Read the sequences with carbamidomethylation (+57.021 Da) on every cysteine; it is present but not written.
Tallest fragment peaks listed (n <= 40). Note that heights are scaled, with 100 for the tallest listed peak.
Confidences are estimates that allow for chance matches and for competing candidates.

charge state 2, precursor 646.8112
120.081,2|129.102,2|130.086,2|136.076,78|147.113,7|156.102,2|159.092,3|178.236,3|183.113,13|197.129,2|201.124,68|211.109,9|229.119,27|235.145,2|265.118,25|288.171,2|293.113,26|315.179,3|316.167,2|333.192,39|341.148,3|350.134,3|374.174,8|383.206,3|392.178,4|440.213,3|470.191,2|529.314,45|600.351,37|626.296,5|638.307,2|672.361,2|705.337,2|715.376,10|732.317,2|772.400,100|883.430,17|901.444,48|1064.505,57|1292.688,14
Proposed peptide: EVYEGDAPVWK
Match confidence: firm, 99%
Mods: none; Error: -0.5 ppm; Explained intensity: 92%; Taxon: Trichoplusia ni; Order not shown by the fragments: E1-V2, P8-V9
Explained peaks: 129.102 [y1-H2O], 130.086 [y1-NH3], 136.076 [imm. Y], 147.113 [y1], 159.092 [imm. W], 197.129 [internal PV], 201.124 [a2], 211.109 [b2-H2O], 229.119 [b2], 265.118 [internal YE-CO], 293.113 [internal YE], 315.179 [y2-H2O], 316.167 [y2-NH3], 333.192 [y2], 341.148 [internal GDAP], 350.134 [internal YEG], 374.174 [b3-H2O], 383.206 [internal PVW], 392.178 [b3], 529.314 [y4], 600.351 [y5], 715.376 [y6], 772.400 [y7], 883.430 [y8-H2O], 901.444 [y8], 1064.505 [y9]

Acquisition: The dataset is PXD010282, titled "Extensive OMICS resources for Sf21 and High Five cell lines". Species in the dataset: Spodoptera frugiperda and Trichoplusia ni. Experimental condition: strain: High Five; material: cells; extract: tryptic peptides, high pH reversed-phase prefractionated; method: MaxQuant Andromeda peak list, HCD FTMS. Proteolysis was carried out with trypsin. Fragment peaks have been charge-reduced to 1+ wherever their charge could be determined.